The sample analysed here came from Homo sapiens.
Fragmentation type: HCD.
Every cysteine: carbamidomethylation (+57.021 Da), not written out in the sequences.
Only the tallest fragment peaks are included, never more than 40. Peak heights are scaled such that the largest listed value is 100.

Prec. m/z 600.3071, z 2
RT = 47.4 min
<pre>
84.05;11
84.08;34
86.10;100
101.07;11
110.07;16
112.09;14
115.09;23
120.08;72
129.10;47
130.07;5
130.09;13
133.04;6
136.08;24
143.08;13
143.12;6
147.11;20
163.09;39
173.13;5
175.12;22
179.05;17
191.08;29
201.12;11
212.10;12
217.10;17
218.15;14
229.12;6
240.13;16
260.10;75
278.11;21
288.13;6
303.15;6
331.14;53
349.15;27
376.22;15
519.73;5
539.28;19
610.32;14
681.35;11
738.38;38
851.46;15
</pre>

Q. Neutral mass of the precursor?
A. It is 1198.600 Da, since (m/z − 1.00728) × 2 gives that value.

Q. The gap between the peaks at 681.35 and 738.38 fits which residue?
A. The two peaks differ by 57.03; this matches glycine (G), residue mass 57.02.

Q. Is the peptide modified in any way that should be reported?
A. Yes. Modification(s): carbamylation on the N-terminus.

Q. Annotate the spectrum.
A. {"y1 +K": 147.11, "y2 +A": 218.15, "y4 +GT": 376.22, "y5 +Y": 539.28, "y6 +A": 610.32, "y7 +A": 681.35, "y8 +G": 738.38, "y9 +L": 851.46, "b1 +[Carbamyl]-F": 191.08, "b2 +S": 278.11, "b3 +A": 349.15, "y1-H2O": 129.10, "y1-NH3": 130.09, "y2-NH3": 201.12, "b2-H2O": 260.10, "b3-H2O": 331.14, "a1": 163.09, "AA-CO internal": 115.09, "AA internal": 143.08, "Imm-K-NH3": 84.08, "Imm-L/I": 86.10, "Imm-F": 120.08, "Imm-Y": 136.08}

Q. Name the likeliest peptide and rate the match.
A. [Carbamyl]-FSALGAAYGTAK (prob. 99%)

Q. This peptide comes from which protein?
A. V-type proton ATPase 16 kDa proteolipid subunit c (ATP6V0C, P27449), residues 25 to 36.